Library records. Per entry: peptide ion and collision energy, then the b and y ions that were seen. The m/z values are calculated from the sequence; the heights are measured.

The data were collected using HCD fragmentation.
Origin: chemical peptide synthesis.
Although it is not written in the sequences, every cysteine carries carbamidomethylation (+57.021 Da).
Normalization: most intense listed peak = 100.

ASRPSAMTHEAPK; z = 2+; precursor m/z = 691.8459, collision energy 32
147.11	12	y1
159.08	1	b2
244.17	96	y2
315.20	31	y3
444.25	10	y4
470.23	34	b9++
499.26	1	b5
534.75	100	b10++
570.27	74	b11++
581.30	4	y5
618.79	5	b12++
682.35	3	y6
701.34	7	b7
802.39	22	b8
939.45	16	b9
1068.49	66	b10
1139.53	67	b11

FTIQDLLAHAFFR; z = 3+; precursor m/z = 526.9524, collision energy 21
249.12	35	b2
339.18	3	y5++
362.21	1	b3
374.70	3	y6++
431.24	4	y7++
469.26	2	y3
487.78	7	y8++
490.27	2	b4
520.28	2	b9++
540.29	3	y4
545.30	22	y9++
605.29	1	b5
609.32	47	y10++
665.87	100	y11++
677.35	2	y5
716.39	26	y12++
748.39	2	y6

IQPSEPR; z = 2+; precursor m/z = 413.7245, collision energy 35
175.12	6	y1
242.15	10	b2
272.17	27	y2
293.15	10	y5++
401.21	2	y3
488.25	14	y4
585.30	100	y5

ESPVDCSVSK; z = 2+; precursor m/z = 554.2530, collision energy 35
147.11	9	y1
217.08	7	b2
234.14	27	y2
333.21	6	y3
420.25	11	y4
446.22	100	y8++
489.73	3	y9++
580.28	26	y5
695.30	89	y6
794.37	44	y7
891.42	28	y8

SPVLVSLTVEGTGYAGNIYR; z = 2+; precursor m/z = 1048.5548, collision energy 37
175.12	24	y1
185.09	31	b2
284.16	100	b3
397.24	53	b4
496.31	25	b5
693.37	13	y6
913.45	13	y8
1014.50	7	y9
1071.52	48	y10
1200.56	47	y11
1299.63	27	y12
1400.68	45	y13
1513.76	22	y14
1600.80	47	y15
1699.86	17	y16